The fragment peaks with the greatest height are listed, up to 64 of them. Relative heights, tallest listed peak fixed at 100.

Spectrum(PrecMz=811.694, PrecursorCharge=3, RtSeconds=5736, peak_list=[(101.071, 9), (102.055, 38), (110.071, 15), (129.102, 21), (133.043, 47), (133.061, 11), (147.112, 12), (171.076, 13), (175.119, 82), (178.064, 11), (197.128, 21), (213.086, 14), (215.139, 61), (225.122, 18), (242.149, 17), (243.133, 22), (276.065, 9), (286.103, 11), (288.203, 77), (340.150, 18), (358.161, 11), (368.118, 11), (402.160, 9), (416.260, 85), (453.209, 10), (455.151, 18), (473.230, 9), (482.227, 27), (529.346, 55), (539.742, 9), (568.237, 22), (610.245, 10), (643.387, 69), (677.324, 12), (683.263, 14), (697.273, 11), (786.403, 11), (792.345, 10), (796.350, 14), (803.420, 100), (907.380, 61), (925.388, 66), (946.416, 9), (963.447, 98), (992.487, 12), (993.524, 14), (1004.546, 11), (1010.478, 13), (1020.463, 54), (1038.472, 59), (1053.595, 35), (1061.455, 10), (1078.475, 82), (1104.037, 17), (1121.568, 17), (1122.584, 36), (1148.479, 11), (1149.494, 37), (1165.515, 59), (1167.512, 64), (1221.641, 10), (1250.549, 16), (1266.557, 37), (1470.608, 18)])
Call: ELDLSHDDIETSDC[Carbamidomethyl]C[Carbamidomethyl]NLQLR
Probability correct: 99%
Next best: none
Calculated monoisotopic mass: 2432.0584 Da; From protein: CD180 antigen (Cd180, Q62192); Location: 374-393; Species: Mus musculus; Order taken from the database: E1-L2, L4-D8
Peak labels: imm Q = 101.07, a1 = 102.06, imm H = 110.07, imm C(cam) = 133.04, y1 = 175.12, a2 = 215.14, b2-18 = 225.12, int. LQ = 242.15, b2 = 243.13, int. DC[Carbamidomethyl] = 276.07, y2 = 288.20, b3-18 = 340.15, b3 = 358.16, int. HDD = 368.12, y3 = 416.26, int. DLSH = 453.21, int. SHDD = 455.15, y7(2+) = 482.23, y4 = 529.35, y8(2+) = 539.74, y5 = 643.39, b6-18 = 677.32, b7-18 = 792.35, y6 = 803.42, b8-18 = 907.38, b8 = 925.39, y7-17 = 946.42, y7 = 963.45, a9 = 1010.48, b9-18 = 1020.46, b9 = 1038.47, y8-17 = 1061.46, y8 = 1078.48, y9-17 = 1148.48, b10-18 = 1149.49, y9 = 1165.52, b10 = 1167.51, b11-18 = 1250.55, y10 = 1266.56, b13 = 1470.61

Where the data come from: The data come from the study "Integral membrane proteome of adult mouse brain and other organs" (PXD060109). The biological material was derived from Mus musculus. Conditions of this sample: genotype: wild type; material: spleen; extract: integral membrane fraction (carbonate-extracted); time: adult. Protease: trypsin.